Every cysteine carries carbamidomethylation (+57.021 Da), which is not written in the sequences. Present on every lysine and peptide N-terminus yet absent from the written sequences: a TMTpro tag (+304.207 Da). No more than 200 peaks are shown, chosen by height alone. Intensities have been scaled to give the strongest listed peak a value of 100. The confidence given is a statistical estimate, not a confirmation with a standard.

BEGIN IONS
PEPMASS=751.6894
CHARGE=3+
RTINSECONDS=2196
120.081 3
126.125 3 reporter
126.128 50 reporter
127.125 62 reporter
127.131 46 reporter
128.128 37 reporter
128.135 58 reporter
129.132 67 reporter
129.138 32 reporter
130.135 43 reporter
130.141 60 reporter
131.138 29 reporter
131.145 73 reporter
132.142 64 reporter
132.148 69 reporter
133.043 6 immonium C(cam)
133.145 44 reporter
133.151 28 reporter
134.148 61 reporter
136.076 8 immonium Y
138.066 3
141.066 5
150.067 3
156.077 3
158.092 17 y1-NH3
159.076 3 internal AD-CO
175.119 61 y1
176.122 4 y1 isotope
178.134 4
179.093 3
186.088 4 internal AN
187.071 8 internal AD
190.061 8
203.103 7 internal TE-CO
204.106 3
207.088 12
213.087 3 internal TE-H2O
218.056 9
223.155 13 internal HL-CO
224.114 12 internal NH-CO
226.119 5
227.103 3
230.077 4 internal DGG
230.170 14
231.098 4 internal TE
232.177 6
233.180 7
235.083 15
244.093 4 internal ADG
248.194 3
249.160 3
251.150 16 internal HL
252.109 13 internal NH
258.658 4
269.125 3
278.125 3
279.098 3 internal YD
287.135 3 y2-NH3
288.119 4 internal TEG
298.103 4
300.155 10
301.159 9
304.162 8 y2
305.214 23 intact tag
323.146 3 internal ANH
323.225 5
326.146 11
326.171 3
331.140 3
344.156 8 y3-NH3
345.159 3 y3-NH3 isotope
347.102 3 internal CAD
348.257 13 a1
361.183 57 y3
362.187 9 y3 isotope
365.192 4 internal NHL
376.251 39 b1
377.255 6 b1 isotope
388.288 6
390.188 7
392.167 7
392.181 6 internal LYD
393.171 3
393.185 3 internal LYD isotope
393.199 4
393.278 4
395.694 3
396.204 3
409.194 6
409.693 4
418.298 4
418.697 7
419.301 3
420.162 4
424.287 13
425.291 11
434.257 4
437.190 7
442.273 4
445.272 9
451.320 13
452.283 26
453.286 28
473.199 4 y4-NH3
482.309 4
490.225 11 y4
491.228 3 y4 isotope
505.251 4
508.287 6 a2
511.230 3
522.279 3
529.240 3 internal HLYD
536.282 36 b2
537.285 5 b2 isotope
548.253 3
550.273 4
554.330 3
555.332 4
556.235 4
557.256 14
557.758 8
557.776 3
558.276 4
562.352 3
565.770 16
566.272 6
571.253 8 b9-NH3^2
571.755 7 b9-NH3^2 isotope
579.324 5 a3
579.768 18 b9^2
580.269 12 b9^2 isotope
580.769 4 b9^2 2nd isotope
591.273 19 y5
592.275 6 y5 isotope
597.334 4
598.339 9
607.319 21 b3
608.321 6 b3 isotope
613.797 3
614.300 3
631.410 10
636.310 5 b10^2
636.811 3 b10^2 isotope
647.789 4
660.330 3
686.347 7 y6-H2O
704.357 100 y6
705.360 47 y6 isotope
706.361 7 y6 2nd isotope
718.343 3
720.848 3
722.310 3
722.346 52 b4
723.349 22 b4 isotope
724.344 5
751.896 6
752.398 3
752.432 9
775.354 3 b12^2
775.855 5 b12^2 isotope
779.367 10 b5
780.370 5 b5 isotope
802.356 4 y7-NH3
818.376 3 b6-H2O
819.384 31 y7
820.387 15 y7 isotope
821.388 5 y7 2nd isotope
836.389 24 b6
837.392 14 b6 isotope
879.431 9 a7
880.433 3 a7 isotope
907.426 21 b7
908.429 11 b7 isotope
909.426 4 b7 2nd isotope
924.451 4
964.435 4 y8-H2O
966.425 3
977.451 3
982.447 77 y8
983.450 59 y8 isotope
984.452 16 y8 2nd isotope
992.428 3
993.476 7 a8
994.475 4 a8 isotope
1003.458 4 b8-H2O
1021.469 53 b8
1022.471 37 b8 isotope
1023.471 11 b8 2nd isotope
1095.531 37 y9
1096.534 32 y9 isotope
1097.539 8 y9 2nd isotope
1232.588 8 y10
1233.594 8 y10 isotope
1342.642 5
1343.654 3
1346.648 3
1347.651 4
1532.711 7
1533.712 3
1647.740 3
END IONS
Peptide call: ACADGGANHLYDLTEGER (confident)
Elemental formula: C87[13C]7H146N26[15N]2O34S; Precursor error: +0.5 ppm; Matched intensity: 80%; Bond coverage: 17 of 17; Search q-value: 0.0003; Protein match: Thiamine pyrophosphokinase (Tpk1, A0A9K3Y7A3); Protein's organism: Rattus norvegicus; Residues whose order the peaks leave open: none

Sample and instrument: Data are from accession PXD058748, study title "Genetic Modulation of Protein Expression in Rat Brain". The biological material was derived from Rattus norvegicus. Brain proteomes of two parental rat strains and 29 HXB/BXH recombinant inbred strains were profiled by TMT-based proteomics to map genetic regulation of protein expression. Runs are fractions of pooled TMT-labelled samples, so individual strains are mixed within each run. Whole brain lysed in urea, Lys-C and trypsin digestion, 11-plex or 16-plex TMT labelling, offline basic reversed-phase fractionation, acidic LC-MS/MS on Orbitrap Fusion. Experimental condition: material: whole brain. The protease here was trypsin. Data were collected with HCD fragmentation on Orbitrap Fusion.